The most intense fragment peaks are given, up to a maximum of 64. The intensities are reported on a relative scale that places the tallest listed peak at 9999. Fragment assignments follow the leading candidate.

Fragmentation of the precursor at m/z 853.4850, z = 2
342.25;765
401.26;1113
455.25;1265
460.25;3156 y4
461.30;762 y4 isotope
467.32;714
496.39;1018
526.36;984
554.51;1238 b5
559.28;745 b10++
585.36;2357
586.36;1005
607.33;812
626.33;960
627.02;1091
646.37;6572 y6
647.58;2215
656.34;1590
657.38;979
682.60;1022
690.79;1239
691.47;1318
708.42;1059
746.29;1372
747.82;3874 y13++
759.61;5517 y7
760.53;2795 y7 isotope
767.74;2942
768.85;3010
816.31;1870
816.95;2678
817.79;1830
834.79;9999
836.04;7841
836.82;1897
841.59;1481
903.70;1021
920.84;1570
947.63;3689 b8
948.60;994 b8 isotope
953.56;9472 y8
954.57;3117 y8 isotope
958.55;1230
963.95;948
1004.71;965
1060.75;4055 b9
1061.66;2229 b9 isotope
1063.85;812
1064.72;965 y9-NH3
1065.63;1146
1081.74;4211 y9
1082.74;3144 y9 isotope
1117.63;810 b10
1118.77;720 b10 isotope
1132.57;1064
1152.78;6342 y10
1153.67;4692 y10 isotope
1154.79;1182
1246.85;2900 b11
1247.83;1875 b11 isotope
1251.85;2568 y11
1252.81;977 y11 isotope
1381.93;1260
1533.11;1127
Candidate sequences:
1. LVLEVAQH[Carbamidomethyl]LGESVVR (0.90)
Modified residues: carbamidomethylation on H8
Molecular formula: C75H128N22O23
Error: +1.9 ppm
Bond coverage: 9 of 14
Order not shown by the fragments: L1-V2, L3-E4, S12-R15

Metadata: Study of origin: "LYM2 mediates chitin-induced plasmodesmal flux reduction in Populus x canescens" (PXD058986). This one is from Populus tremula x Populus alba. The peptides result from digestion with trypsin. The instrument was LTQ Orbitrap Velos. Fragment m/z values are accurate only to about 0.5.